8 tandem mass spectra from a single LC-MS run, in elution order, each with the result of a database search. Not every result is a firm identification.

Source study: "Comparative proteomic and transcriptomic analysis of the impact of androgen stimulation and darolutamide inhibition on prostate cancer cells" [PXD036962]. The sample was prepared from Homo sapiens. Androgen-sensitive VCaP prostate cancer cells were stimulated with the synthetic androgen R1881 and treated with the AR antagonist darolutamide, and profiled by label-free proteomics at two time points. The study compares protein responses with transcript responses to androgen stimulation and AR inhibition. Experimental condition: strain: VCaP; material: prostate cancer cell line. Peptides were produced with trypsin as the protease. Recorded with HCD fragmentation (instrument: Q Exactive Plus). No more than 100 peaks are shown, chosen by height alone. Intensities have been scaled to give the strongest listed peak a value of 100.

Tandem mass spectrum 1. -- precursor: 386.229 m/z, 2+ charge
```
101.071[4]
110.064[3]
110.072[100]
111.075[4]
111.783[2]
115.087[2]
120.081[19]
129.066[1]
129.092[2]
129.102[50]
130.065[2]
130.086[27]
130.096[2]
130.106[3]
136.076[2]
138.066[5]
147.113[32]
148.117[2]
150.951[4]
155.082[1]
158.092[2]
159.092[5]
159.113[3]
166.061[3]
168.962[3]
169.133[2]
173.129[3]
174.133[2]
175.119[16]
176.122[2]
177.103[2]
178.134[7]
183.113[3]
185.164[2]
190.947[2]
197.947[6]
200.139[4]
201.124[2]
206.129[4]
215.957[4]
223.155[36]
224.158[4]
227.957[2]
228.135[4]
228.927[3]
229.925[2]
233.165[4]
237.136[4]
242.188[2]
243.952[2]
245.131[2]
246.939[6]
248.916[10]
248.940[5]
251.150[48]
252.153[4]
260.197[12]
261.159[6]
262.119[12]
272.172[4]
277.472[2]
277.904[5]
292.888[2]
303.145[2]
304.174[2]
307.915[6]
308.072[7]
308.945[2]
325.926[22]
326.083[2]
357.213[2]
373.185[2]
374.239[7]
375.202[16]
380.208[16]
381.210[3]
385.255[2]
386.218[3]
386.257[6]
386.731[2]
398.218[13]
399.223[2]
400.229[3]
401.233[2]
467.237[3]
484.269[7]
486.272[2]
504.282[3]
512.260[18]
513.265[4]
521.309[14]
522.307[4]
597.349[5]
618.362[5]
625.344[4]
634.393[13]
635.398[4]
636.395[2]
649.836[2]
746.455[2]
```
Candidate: GPRSNLK
Chance of being right: 55%
Also possible: none
Ions assigned: 129.102 -> y1-18; 130.086 -> y1-17; 147.113 -> y1; 148.117 -> y1+i; 155.082 -> b2; 242.188 -> y2-18; 260.197 -> y2; 304.174 -> b6-18(2+); 357.213 -> y3-17; 374.239 -> y3; 380.208 -> b4-18; 381.210 -> b4-18+i; 398.218 -> b4; 399.223 -> b4+i; 512.260 -> b5; 513.265 -> b5+i; 597.349 -> a6; 625.344 -> b6

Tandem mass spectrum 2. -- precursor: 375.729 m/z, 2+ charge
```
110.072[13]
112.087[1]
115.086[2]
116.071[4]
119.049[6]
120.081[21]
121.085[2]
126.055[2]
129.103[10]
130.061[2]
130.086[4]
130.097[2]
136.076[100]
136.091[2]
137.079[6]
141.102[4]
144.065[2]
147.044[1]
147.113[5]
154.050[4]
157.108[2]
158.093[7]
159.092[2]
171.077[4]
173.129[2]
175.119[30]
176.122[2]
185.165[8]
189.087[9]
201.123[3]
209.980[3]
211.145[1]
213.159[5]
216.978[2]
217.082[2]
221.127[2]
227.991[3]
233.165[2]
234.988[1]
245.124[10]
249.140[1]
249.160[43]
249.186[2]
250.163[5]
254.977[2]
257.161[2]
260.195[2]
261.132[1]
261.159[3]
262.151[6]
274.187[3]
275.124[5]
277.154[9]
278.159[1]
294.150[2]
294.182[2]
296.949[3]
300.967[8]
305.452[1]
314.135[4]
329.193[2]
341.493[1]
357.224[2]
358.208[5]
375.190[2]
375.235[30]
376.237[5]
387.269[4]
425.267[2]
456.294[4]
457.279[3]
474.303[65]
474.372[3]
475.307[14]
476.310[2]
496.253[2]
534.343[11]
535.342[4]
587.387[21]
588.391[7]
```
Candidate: no reliable match

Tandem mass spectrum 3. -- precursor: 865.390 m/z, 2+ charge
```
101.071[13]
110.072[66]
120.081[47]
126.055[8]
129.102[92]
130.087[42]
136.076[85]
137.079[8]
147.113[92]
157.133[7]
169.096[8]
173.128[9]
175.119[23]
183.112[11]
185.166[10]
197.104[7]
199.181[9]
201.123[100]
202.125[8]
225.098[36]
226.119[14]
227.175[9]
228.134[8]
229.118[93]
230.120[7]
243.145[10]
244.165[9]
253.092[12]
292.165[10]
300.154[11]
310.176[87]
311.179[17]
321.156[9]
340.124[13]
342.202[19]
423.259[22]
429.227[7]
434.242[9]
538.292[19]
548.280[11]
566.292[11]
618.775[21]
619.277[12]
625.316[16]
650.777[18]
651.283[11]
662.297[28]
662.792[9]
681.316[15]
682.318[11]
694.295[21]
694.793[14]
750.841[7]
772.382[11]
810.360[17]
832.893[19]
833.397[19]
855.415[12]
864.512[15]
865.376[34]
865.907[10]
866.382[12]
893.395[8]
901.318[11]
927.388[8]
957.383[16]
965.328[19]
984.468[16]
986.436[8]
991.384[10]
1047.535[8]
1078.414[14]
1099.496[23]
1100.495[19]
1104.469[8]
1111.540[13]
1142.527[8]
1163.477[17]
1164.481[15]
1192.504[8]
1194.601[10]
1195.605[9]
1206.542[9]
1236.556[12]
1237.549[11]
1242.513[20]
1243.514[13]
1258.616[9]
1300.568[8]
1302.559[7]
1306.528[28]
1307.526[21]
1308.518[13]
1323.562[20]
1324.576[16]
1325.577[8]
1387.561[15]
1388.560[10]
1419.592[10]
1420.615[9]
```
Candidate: unknown

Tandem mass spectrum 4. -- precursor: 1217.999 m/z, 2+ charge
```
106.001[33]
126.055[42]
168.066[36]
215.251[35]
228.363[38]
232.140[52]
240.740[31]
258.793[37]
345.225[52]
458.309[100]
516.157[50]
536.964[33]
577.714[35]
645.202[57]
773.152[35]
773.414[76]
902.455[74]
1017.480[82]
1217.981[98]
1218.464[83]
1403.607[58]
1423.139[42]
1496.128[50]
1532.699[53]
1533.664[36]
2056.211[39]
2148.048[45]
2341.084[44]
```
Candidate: unassigned

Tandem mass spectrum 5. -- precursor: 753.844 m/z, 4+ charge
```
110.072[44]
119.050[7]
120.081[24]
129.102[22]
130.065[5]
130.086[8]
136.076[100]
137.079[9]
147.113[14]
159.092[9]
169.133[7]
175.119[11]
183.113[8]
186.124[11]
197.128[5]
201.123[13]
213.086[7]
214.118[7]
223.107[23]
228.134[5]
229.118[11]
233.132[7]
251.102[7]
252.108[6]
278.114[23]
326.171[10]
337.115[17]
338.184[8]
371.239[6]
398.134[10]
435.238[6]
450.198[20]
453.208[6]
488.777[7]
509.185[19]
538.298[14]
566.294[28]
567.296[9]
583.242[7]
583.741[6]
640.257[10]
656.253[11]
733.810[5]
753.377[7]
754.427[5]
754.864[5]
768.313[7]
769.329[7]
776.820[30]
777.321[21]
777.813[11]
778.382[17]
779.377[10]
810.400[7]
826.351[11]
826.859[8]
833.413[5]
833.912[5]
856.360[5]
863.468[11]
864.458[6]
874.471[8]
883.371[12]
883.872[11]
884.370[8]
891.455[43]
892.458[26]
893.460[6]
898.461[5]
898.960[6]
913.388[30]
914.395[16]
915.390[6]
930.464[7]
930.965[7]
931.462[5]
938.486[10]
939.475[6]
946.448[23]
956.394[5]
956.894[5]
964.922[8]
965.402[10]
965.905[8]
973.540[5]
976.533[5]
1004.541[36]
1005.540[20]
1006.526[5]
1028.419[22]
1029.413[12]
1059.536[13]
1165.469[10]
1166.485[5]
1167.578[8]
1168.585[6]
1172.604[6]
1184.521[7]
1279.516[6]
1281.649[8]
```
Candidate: not identified

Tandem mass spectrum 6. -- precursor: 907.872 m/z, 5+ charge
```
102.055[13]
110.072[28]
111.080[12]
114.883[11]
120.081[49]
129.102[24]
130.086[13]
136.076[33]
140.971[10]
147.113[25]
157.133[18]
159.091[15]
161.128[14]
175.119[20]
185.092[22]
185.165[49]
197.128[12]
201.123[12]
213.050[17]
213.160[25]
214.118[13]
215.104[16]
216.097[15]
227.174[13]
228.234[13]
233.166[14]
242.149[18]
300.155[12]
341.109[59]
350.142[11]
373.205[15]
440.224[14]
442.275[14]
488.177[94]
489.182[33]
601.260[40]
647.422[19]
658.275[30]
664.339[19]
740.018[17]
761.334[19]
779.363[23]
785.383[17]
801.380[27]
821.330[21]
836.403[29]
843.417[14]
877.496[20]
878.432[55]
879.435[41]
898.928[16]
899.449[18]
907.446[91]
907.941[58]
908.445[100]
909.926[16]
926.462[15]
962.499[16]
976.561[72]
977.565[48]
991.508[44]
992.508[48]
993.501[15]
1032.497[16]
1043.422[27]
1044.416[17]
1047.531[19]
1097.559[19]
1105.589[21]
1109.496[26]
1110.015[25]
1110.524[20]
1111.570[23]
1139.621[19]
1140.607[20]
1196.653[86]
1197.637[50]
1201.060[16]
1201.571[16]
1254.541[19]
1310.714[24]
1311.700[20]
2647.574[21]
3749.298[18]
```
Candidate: no reliable match

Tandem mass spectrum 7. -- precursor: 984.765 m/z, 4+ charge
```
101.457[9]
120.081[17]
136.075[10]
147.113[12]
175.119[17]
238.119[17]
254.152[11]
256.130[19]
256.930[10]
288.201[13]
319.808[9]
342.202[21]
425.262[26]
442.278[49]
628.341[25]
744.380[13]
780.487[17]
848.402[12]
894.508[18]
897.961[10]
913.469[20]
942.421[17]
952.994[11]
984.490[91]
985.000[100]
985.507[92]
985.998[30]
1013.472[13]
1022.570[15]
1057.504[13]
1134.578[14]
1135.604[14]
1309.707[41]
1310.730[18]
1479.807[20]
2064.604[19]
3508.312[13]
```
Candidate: LDLLEEKEGSLSPASVGSDTLSDLGISSLQDGLALHIR
Chance of being right: 60%
Also possible: none
Ions assigned: 175.119 -> y1; 238.119 -> internal SPA-18; 256.130 -> internal SPA; 288.201 -> y2; 342.202 -> b3; 425.262 -> y3; 894.508 -> y8; 897.961 -> b18-18(2+); 1022.570 -> y9; 1134.578 -> y22(2+); 1309.707 -> y12; 1479.807 -> y14

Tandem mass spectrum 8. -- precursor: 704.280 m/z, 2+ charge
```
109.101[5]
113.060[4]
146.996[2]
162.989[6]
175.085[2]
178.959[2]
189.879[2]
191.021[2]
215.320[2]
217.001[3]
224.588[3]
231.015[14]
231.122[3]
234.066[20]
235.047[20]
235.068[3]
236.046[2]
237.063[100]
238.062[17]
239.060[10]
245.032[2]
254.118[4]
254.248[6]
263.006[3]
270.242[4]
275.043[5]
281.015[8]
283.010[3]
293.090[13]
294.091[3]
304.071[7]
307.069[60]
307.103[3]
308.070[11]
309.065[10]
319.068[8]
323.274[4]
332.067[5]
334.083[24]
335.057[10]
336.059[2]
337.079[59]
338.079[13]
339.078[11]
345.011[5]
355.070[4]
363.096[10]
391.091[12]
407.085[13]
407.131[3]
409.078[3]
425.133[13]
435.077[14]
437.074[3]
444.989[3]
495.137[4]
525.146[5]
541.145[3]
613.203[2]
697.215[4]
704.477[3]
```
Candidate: no confident match